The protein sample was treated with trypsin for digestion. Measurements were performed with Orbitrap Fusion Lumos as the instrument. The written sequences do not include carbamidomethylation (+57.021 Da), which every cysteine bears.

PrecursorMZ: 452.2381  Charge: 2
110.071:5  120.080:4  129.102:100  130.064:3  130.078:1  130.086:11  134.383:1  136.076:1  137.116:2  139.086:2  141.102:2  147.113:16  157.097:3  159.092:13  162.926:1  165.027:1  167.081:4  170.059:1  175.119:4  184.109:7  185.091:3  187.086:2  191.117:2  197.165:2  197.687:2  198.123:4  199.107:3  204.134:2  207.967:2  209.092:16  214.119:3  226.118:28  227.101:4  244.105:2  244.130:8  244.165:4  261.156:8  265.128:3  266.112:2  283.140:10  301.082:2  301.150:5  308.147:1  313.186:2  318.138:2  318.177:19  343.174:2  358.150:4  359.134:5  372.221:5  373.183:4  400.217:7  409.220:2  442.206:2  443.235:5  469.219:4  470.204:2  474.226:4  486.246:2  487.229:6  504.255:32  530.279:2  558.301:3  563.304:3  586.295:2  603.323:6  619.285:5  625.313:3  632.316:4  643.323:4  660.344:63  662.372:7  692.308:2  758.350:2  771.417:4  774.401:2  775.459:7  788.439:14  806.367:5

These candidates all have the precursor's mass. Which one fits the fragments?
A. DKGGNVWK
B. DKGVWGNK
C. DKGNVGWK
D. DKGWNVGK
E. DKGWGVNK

B, DKGVWGNK. Matched b and y ions stand at 6 for A, 12 for B, 6 for C, 8 for D and 9 for E.

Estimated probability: 0.99
Ion assignments: 129.102 [y1-H2O], 130.086 [y1-NH3], 147.113 [y1], 157.097 [internal GV], 159.092 [imm. W], 226.118 [b2-H2O], 227.101 [b2-NH3], 244.130 [b2], 261.156 [y2], 283.140 [b3-H2O], 301.150 [b3], 318.177 [y3], 343.174 [internal GVW], 358.150 [internal WGN], 372.221 [a4], 400.217 [b4], 443.235 [precursor-H2O(2+)], 486.246 [y4-H2O], 487.229 [y4-NH3], 504.255 [y4], 558.301 [a5], 586.295 [b5], 603.323 [y5], 625.313 [b6-H2O], 643.323 [b6], 660.344 [y6], 771.417 [y7-NH3], 788.439 [y7]